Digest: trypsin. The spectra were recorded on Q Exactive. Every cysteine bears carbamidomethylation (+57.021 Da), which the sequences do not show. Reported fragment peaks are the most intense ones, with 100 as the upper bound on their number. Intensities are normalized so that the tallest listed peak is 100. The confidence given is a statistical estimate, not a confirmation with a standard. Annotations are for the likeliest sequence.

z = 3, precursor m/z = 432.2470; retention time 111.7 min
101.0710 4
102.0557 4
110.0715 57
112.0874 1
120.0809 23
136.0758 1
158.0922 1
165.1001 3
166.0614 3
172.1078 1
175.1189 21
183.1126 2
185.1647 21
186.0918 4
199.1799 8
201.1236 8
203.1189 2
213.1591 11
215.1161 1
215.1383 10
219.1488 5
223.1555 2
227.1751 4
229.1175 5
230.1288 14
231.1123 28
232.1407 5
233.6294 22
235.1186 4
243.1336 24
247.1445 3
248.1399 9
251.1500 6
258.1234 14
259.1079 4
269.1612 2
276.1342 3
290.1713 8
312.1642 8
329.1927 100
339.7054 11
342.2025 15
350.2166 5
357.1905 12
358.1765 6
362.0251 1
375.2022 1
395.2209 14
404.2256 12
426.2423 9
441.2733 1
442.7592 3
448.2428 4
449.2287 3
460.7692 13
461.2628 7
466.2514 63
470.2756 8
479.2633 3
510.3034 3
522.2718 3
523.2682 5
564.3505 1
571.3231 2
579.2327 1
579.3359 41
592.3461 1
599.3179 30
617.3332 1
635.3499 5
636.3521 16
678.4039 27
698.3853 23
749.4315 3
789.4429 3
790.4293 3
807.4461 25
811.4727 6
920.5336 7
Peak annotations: 175.1189 -> y1 +R, 232.1407 -> y2 +G, 329.1927 -> y3 +P, 165.1001 -> y3^2, 466.2514 -> y4 +H, 233.6294 -> y4^2, 579.3359 -> y5 +L, 290.1713 -> y5^2, 678.4039 -> y6 +V, 339.7054 -> y6^2, 807.4461 -> y7 +E, 404.2256 -> y7^2, 920.5336 -> y8 +L, 460.7692 -> y8^2, 510.3034 -> y9^2 +V, 276.1342 -> b2 +QF, 375.2022 -> b3 +V, 617.3332 -> b5 +LE, 158.0922 -> y1-17, 215.1161 -> y2-17, 312.1642 -> y3-17, 448.2428 -> y4-18, 449.2287 -> y4-17, 789.4429 -> y7-18, 395.2209 -> y7-18^2, 258.1234 -> b2-18, 259.1079 -> b2-17, 357.1905 -> b3-18, 358.1765 -> b3-17, 470.2756 -> b4-18, 599.3179 -> b5-18, 698.3853 -> b6-18, 811.4727 -> b7-18, 101.0710 -> a1, 248.1399 -> a2, 426.2423 -> parent-18^3, 185.1647 -> int VL-28, 201.1236 -> int EV-28, 213.1591 -> int VL, 215.1383 -> int LE-28, 219.1488 -> int FV-28, 223.1555 -> int LH-28, 229.1175 -> int EV, 235.1186 -> int HP, 243.1336 -> int LE, 247.1445 -> int FV, 251.1500 -> int LH, 342.2025 -> int VLE, 350.2166 -> int VLH, 441.2733 -> int VLEV, 479.2633 -> int EVLH, 102.0557 -> imm(E), 110.0715 -> imm(H), 112.0874 -> imm(R-17), 120.0809 -> imm(F)
Candidates, best first:
1. QFVLEVLHPGR | fair, 75%
2. QFVLEVIHPGR | speculative, 20%
The sequence fits with Ile and with Leu.
Measured neutral mass: 1293.719 Da